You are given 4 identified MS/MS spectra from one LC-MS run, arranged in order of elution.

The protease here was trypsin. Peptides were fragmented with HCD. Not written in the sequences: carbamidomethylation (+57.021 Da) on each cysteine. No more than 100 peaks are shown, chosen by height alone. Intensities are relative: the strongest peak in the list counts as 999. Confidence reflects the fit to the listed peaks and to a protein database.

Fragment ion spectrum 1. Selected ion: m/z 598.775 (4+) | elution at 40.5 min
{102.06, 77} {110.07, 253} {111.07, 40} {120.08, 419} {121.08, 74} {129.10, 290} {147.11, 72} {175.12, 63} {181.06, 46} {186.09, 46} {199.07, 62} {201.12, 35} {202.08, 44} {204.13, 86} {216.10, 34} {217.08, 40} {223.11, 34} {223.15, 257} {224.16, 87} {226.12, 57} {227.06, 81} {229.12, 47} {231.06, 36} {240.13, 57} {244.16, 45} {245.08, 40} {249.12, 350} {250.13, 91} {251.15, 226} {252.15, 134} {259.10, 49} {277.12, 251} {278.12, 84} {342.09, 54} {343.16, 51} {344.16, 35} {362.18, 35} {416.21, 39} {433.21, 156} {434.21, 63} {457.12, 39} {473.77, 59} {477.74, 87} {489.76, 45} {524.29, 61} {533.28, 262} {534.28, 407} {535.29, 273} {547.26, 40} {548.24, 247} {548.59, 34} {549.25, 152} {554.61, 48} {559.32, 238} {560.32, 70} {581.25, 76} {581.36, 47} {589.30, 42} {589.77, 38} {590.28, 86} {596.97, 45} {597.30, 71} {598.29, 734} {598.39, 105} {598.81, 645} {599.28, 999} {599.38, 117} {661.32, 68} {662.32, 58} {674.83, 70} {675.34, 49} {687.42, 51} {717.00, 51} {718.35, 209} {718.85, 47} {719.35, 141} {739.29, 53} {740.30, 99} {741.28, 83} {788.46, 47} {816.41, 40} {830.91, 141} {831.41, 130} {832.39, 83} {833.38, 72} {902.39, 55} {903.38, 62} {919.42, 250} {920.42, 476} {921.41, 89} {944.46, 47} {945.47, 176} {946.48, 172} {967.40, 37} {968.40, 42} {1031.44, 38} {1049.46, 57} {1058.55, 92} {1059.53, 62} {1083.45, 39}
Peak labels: 175.12 -> y(1)+, 559.32 -> y(5)+, 687.42 -> y(6)+, 788.46 -> y(7)+, 473.77 -> y(9)++, 524.29 -> y(10)++, 674.83 -> y(13)++, 718.35 -> y(14)++, 830.91 -> y(16)++, 596.97 -> y(17)+++, 245.08 -> b(2)+, 227.06 -> b(2)-H2O+, 342.09 -> b(3)-H2O+, 457.12 -> b(4)-H2O+, 102.06 -> a(1)+, 217.08 -> a(2)+, 597.30 -> y(17)+++ 13C, 675.34 -> y(13)++ 13C, 718.85 -> y(14)++ 13C, 831.41 -> y(16)++ 13C
Possible peptides:
#1 EDDDEKPQSGDETSATKPLSSR | almost certain, 99%

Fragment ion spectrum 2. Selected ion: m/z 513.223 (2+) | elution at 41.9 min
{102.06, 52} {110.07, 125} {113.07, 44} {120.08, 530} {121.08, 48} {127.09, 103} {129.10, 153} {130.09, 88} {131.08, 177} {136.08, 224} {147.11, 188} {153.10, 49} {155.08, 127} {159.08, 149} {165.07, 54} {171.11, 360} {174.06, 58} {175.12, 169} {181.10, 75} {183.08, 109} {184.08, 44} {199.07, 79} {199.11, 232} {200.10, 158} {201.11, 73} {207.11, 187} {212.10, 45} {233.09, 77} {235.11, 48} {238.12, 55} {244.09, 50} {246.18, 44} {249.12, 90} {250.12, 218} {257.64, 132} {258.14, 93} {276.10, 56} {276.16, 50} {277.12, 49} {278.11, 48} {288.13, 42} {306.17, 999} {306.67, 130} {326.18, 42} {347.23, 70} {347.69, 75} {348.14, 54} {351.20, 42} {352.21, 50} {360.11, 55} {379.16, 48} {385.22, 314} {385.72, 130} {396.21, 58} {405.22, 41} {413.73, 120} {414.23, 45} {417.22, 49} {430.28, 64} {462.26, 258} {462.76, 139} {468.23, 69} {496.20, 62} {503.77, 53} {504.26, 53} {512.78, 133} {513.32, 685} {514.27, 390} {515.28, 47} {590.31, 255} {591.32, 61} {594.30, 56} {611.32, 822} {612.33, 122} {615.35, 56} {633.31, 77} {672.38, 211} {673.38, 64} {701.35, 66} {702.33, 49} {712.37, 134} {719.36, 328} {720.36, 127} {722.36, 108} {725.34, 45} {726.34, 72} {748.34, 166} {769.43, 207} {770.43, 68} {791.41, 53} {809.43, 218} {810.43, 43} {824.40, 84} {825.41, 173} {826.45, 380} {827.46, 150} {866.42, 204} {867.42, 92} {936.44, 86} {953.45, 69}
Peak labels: 147.11 -> y(1)+, 276.16 -> y(2)+, 504.26 -> y(4)+, 633.31 -> y(5)+, 748.34 -> y(6)+, 278.11 -> b(2)+, 129.10 -> y(1)-H2O+, 130.09 -> y(1)-NH3+, 258.14 -> y(2)-H2O+, 250.12 -> a(2)+, 102.06 -> imm(E), 136.08 -> imm(Y)
Possible peptides:
#1 NYDEDIEK | highly likely, 90%

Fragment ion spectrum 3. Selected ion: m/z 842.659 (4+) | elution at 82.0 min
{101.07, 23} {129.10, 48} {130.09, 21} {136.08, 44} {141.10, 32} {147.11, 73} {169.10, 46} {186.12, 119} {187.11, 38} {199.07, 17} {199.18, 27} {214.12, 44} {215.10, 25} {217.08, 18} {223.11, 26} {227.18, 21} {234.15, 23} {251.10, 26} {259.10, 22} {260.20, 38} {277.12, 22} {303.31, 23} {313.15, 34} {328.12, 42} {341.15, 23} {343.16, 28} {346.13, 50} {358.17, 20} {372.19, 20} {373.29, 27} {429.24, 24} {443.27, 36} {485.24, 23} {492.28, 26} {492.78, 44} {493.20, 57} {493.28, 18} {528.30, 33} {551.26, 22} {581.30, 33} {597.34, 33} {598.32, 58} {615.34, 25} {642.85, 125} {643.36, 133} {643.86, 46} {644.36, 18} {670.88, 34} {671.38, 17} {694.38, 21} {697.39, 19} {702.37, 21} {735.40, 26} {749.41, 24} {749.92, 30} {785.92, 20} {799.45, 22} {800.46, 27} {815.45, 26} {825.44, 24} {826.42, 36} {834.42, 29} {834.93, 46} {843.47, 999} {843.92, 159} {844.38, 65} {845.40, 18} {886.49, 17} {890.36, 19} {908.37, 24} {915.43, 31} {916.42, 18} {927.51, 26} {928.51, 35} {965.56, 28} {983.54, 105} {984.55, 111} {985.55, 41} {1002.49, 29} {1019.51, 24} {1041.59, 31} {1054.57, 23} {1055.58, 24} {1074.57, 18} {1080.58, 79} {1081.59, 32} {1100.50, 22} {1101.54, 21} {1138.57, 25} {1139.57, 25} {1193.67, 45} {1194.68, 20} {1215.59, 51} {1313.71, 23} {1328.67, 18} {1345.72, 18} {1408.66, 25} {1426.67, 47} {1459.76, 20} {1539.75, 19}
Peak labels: 147.11 -> y(1)+, 260.20 -> y(2)+, 615.34 -> y(5)+, 702.37 -> y(6)+, 815.45 -> y(7)+, 886.49 -> y(8)+, 983.54 -> y(9)+, 492.28 -> y(9)++, 1054.57 -> y(10)+, 1313.71 -> y(13)+, 215.10 -> b(2)+, 343.16 -> b(3)+, 129.10 -> y(1)-H2O+, 130.09 -> y(1)-NH3+, 598.32 -> y(5)-NH3+, 187.11 -> a(2)+, 101.07 -> imm(Q), 984.55 -> y(9)+ 13C, 985.55 -> y(9)+ 13C2, 1055.58 -> y(10)+ 13C
Possible peptides:
#1 DVQKPSDGPSATASENEQAAASTAAPALSPEEIK | highly likely, 90%

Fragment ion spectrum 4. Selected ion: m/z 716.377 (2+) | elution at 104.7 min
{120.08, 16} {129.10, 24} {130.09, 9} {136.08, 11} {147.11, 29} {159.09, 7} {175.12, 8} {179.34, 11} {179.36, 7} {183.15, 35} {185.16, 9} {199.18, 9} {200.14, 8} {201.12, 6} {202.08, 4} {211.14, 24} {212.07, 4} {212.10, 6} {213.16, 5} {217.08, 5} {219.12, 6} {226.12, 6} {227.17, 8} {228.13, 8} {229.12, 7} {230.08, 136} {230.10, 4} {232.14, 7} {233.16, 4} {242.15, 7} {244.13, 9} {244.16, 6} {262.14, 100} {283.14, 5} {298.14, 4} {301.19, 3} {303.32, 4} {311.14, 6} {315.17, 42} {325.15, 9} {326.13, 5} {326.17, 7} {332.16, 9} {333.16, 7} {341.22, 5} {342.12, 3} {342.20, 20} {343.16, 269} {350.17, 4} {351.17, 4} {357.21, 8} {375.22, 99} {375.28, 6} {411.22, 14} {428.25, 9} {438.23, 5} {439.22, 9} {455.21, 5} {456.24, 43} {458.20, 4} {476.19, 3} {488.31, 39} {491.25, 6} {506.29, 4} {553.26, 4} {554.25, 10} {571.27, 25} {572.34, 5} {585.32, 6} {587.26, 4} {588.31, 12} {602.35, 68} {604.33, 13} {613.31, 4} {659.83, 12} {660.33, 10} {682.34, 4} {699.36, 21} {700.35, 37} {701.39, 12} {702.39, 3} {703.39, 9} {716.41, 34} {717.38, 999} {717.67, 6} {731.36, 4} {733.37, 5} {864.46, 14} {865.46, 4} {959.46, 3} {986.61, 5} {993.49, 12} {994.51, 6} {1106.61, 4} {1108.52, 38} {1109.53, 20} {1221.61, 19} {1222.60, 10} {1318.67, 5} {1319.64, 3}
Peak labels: 175.12 -> y(1)+, 232.14 -> y(2)+, 588.31 -> y(5)+, 701.39 -> y(6)+, 864.46 -> y(7)+, 1108.52 -> y(9)+, 1221.61 -> y(10)+, 1318.67 -> y(11)+, 659.83 -> y(11)++, 211.14 -> b(2)+, 731.36 -> b(6)+, 183.15 -> a(2)+, 136.08 -> imm(Y), 660.33 -> y(11)++ 13C, 702.39 -> y(6)+ 13C, 865.46 -> y(7)+ 13C, 1109.53 -> y(9)+ 13C, 1222.60 -> y(10)+ 13C
Possible peptides:
#1 LPIDEYINLEGR | highly likely, 90%
Another precursor seems to contribute: IVENAGVFVVNPSNVEAVASK, 3+, precursor 715.05. Ions: 147.11 -> y(1)+, 213.16 -> b(2)+, 342.20 -> b(3)+, 456.24 -> b(4)+, 604.33 -> y(6)+, 703.39 -> y(7)+